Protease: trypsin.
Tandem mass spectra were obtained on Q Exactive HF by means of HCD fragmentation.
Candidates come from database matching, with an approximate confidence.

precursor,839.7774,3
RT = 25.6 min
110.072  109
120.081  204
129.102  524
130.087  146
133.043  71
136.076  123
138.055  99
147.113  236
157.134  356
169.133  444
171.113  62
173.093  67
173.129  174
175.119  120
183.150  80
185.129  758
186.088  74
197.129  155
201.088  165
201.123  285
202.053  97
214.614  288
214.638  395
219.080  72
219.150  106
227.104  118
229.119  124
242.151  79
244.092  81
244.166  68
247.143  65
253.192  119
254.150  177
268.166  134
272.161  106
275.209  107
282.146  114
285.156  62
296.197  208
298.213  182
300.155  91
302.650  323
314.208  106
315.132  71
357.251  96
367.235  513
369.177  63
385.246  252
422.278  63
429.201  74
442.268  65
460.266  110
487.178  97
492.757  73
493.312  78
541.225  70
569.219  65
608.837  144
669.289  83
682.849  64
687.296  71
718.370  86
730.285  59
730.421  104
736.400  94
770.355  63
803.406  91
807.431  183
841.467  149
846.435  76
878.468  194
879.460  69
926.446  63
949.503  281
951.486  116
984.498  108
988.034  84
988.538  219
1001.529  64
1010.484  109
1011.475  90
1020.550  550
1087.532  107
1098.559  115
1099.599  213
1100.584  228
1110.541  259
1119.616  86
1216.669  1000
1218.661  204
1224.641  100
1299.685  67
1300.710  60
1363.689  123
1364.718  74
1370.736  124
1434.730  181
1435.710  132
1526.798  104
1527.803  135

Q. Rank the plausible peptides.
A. LALSLGDENAVAM(+15.99)PVAAAANEAFKK (very high, 99%)

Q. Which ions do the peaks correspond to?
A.
imm F	120.081
y(1)-H2O	129.102
y(1)-NH3	130.087
y(1)	147.113
a(2)	157.134
b(2)	185.129
int AVA	242.151
int ALS-H2O	254.150
int PVA	268.166
int ALS	272.161
y(2)	275.209
int NAV	285.156
int LSL-H2O	296.197
b(3)	298.213
int LSL	314.208
int ENA	315.132
a(4)	357.251
b(4)-H2O	367.235
b(4)	385.246
y(3)	422.278
y(4)	493.312
y(12)^2	608.837
y(6)	736.400
y(7)	807.431
y(8)	878.468
y(9)	949.503
b(10)	984.498
y(20)^2	1010.484
y(10)	1020.550
y(22)^2	1110.541
y(11)	1119.616
y(12)	1216.669
y(13)	1363.689
y(14)-CH4SO	1370.736
y(14)	1434.730

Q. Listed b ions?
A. b2, b3, b4 and b10.

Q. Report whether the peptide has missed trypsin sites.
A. 1 (after K24).

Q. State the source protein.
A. 6-phosphogluconate dehydrogenase NADP-binding domain-containing protein (LOC100821332, I1IAM3), residues 242 to 266.